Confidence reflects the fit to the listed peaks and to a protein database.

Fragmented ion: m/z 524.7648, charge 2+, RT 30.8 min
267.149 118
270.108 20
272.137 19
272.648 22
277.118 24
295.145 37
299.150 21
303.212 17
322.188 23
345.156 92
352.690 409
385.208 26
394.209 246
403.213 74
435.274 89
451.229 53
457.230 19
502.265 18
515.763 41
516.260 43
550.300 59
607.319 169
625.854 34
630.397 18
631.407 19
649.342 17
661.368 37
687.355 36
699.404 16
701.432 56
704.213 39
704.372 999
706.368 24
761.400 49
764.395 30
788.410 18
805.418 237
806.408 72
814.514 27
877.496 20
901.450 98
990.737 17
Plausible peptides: {"GWTPGDLFR": "very strong, 99%"}
Modified residues: none | Theoretical neutral mass: 1047.5138 Da | Backbone bonds with an ion: 6 of 8 | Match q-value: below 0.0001 | Protein match: DUF676 domain-containing protein (MXAN_3283, Q1D791) | Residues: 266-274 | Organism: Myxococcus xanthus | Observed mass: 1047.515 Da | Residues the ladder does not order: G1-W2, F8-R9
Fragment assignments: 704.372 [y6], 352.690 [y6(2+)], 394.209 [y7-H2O(2+)], 805.418 [y7], 607.319 [y5], 345.156 [b3], 435.274 [y3], 403.213 [y7(2+)], 550.300 [y4], 516.260 [precursor-H2O(2+) iso1], 515.763 [precursor-H2O(2+)], 322.188 [y2], 270.108 [internal-PGD]

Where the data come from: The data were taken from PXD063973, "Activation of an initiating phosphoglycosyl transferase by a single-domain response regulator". Sample species: Myxococcus xanthus DK 1622. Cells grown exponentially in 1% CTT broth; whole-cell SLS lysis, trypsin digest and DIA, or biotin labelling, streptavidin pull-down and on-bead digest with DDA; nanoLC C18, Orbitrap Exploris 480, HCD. The proteins had been digested by trypsin. Acquisition: HCD on Orbitrap Exploris 480.